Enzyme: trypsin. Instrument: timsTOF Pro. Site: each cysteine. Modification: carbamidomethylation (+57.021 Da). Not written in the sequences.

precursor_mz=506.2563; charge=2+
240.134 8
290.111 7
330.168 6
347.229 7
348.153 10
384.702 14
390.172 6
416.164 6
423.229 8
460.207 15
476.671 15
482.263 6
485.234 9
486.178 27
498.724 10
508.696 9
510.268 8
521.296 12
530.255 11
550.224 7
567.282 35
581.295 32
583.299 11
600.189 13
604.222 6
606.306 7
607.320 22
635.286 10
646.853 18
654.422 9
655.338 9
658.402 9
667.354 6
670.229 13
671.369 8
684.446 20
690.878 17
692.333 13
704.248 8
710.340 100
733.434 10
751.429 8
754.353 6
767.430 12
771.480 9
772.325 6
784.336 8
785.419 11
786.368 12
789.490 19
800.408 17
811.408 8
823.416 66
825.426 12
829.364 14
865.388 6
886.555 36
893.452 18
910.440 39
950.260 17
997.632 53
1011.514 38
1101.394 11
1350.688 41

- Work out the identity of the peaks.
  * 423.23 = y3
* 581.30 = y5
* 710.34 = y6
* 823.42 = y7
* 910.44 = y8
* 865.39 = b8
* 692.33 = y6-H2O
* 330.17 = int. SLE
* 348.15 = int. AFE

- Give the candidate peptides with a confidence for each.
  {"TSLESAFEK": "almost certain"}

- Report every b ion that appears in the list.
  b8.